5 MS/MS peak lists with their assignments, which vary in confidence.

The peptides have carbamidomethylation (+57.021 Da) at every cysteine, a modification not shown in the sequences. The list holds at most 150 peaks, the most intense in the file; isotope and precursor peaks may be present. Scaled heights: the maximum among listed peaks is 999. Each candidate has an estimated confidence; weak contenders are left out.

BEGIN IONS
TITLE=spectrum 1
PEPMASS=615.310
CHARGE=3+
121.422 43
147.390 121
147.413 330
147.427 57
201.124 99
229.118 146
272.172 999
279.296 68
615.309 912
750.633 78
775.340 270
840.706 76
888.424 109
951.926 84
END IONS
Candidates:
1. VVDVQVRCIECDVPR, probability 60%
Interpreted peaks: 272.172 is y2, 775.340 is y6, 888.424 is y7, 615.309 is p^3+

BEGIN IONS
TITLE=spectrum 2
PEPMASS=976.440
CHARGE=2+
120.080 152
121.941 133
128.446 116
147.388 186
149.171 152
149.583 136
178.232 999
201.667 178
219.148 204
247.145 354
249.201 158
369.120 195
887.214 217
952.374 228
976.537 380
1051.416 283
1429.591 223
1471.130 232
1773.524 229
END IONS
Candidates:
1. VFLYTNYVMSDNQDDK, probability 90%
Formula: C86H126N20O30S
Matched intensity: 30%
Cleavages seen: 4 of 15
Residues whose order the peaks leave open: V1-F2, L3-Y4, T5-Y7, M9-K16
Interpreted peaks: 952.374 is y8, 1051.416 is y9, 1429.591 is y12, 247.145 is b2, 219.148 is a2, 120.080 is Imm-F

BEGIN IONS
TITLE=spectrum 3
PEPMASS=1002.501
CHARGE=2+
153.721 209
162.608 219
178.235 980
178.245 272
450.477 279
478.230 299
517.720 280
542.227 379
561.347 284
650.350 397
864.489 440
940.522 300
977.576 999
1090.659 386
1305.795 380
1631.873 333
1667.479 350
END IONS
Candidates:
1. ENEPNSNEILTLFDQLK, probability 90%
Formula: C87H138N22O32
Matched intensity: 43%
Cleavages seen: 5 of 16
Protein match: U5 small nuclear ribonucleoprotein 200 kDa helicase (LOC113499178, A0A7E5W540)
Residues whose order the peaks leave open: E1-E3, P4-E8, T11-L12, F13-K17
Interpreted peaks: 650.350 is y5, 864.489 is y7, 977.576 is y8, 1090.659 is y9, 1631.873 is y14, 542.227 is internal PNSNE

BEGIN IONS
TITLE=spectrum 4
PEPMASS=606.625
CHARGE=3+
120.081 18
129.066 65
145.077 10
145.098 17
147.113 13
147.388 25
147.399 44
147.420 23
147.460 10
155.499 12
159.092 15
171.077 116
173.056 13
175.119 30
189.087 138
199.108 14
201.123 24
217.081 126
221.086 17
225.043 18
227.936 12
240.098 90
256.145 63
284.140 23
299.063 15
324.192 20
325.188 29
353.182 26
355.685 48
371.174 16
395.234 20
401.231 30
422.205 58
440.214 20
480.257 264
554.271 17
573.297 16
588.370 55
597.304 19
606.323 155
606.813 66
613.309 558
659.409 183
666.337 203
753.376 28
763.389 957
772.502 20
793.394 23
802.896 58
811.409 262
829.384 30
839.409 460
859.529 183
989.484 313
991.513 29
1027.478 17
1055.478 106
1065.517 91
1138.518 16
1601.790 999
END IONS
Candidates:
1. TDPFRPDPEPWSAFR, probability 90%
Formula: C84H116N22O24
Matched intensity: 62%
Cleavages seen: 6 of 14
Protein match: Purple acid phosphatase (LOC113495569, A0A7E5VPB6)
Residues whose order the peaks leave open: T1-D2, P3-D7, P8-E9, S12-F14
Interpreted peaks: 175.119 is y1, 480.257 is y4, 666.337 is y5, 763.389 is y6, 989.484 is y8, 1601.790 is y13, 217.081 is b2, 829.384 is b7, 1055.478 is b9, 189.087 is a2, 1027.478 is a9, 256.145 is internal PW-CO, 284.140 is internal PW, 371.174 is internal PWS, 401.231 is internal PFR, 613.309 is internal PFRPD, 120.081 is Imm-F, 159.092 is Imm-W

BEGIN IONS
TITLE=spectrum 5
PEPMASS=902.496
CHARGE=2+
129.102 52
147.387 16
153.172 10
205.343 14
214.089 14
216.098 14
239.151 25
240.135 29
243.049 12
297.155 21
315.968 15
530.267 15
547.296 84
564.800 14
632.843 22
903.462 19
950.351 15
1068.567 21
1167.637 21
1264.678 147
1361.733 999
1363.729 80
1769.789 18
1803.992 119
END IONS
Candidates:
1. VSQKPPVGVEHVPFQR, probability 90%
Formula: C82H130N24O22
Matched intensity: 81%
Cleavages seen: 5 of 15
Protein match: Phosphoacetylglucosamine mutase (LOC113495499, A0A7E5VP73)
Residues whose order the peaks leave open: V1-K4, G8-V12, P13-R16
Interpreted peaks: 547.296 is y4, 1068.567 is y9, 1167.637 is y10, 1264.678 is y11, 632.843 is y11^2+, 1361.733 is y12, 530.267 is y4-NH3, 297.155 is b3-H2O, 1803.992 is p, 216.098 is internal SQ

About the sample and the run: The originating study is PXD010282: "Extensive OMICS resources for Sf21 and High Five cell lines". The study covers Spodoptera frugiperda and Trichoplusia ni. Peptides were generated by digestion with trypsin. Fragments with a clear isotope pattern were recalculated as singly charged ions.